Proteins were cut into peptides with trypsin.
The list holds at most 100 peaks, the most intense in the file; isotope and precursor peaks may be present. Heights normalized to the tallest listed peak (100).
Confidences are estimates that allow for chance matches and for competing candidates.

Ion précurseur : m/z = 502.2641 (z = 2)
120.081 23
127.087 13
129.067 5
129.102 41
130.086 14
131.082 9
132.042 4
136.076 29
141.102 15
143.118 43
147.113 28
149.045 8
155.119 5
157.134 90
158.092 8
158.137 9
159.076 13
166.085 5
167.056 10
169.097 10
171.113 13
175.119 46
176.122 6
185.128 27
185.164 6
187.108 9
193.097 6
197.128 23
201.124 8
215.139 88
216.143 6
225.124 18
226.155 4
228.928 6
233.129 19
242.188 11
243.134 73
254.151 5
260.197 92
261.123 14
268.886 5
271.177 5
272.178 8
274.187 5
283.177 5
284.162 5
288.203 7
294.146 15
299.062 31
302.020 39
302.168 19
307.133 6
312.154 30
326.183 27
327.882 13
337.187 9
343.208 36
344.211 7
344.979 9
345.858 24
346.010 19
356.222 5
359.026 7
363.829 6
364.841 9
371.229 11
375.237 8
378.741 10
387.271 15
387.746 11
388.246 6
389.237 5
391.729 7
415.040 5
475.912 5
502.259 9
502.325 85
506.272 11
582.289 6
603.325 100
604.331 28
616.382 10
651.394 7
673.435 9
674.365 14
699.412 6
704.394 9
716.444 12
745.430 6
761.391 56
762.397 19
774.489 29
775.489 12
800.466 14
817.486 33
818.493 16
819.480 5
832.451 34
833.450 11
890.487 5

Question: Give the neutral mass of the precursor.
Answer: 1002.514 Da, from (m/z − 1.00728) × 2.

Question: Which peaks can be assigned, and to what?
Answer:
603.325  y5
215.139  a2
243.134  b2
761.391  y7
175.119  y1
343.208  y3
312.154  b3-H2O
136.076  immonium Y
604.331  y5 isotope
326.183  y3-NH3
302.168  y5²⁺
762.397  y7 isotope
225.124  b2-H2O
674.365  y6
506.272  y4
158.092  y1-NH3
344.211  y3 isotope
216.143  a2 isotope
176.122  y1 isotope

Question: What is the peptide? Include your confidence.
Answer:
1. ELSAPYPAR: 0.99

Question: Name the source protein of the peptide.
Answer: TOG domain-containing protein (PTSG_07596, F2UH81, Salpingoeca rosetta), residues 550 to 558.

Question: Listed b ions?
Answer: b2.